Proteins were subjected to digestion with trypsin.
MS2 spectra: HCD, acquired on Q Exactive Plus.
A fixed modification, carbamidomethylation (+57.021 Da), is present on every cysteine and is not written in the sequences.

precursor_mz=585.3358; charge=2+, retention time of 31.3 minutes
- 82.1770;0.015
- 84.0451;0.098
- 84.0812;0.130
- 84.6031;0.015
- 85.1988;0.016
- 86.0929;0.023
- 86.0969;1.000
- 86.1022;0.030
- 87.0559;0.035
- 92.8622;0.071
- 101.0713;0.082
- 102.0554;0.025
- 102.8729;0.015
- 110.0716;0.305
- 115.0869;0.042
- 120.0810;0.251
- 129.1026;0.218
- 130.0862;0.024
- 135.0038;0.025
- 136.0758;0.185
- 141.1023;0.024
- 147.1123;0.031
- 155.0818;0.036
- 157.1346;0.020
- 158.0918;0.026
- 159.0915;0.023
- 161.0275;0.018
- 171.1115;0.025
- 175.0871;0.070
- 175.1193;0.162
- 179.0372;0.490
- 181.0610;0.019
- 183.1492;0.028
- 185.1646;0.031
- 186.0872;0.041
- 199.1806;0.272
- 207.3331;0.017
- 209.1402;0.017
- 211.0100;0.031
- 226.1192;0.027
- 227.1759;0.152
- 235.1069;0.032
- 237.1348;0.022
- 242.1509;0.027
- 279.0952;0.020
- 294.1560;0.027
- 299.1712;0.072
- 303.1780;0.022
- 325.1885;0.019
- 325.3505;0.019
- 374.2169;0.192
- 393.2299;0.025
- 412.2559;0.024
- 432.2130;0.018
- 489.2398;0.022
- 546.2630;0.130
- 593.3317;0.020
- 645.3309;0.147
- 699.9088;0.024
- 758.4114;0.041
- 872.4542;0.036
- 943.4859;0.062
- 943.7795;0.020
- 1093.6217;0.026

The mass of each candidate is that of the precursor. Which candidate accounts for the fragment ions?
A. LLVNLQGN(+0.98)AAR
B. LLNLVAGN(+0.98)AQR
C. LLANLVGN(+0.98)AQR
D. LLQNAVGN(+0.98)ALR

Best fit: C
Ion types: b and y; matched: 5 for A, 7 for B, 11 for C and 3 for D.

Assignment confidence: 0.99
Ions assigned:
- y1 +R, 175.1193
- y2 +Q, 303.1780
- y3 +A, 374.2169
- y4 +N(+0.98), 489.2398
- y5 +G, 546.2630
- y6 +V, 645.3309
- y7 +L, 758.4114
- y8 +N, 872.4542
- y9 +A, 943.4859
- b2 +LL, 227.1759
- b4 +AN, 412.2559
- y1-NH3, 158.0918
- a2, 199.1806
- AN internal, 186.0872
- LAN internal, 299.1712
- imm(Q-NH3), 84.0451
- imm(L/I), 86.0969
- imm(N), 87.0559
- imm(Q), 101.0713